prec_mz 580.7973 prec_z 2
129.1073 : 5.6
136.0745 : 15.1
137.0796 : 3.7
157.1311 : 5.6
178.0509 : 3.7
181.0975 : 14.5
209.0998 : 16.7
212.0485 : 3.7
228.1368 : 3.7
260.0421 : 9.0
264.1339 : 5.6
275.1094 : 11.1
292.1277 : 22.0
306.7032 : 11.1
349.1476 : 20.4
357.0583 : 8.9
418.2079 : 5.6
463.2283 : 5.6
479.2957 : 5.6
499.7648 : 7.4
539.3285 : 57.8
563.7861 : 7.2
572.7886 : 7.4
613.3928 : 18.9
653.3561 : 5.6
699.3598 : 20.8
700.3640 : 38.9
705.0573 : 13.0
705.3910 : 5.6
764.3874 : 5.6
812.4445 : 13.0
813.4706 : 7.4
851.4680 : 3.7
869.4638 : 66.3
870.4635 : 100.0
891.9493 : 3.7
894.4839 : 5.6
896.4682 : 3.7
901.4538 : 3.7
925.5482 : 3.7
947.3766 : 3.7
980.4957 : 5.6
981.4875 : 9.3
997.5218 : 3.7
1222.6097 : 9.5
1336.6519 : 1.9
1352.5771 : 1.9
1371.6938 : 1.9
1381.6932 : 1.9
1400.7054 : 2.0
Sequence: YQGLC(cam)PPVAR
ID confidence: 0.99
Elemental formula: C51H81N15O14S | Calculated monoisotopic mass: 1159.5808 Da | Precursor error: -0.7 ppm | Backbone bonds with an ion: 5 of 9 | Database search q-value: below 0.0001
Explained peaks: 136.0745 (imm Y); 137.0796 (imm Y 13C); 264.1339 (a2); 292.1277 (b2); 349.1476 (b3); 539.3285 (y5); 699.3598 (y6); 812.4445 (y7); 869.4638 (y8); 980.4957 (y9-NH3); 997.5218 (y9)

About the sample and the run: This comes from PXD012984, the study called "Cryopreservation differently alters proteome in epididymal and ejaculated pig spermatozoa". The material is from Sus scrofa domesticus. Sample conditions: material: spermatozoa. Peptides were produced with trypsin as the protease. Spectra were acquired on TripleTOF 5600.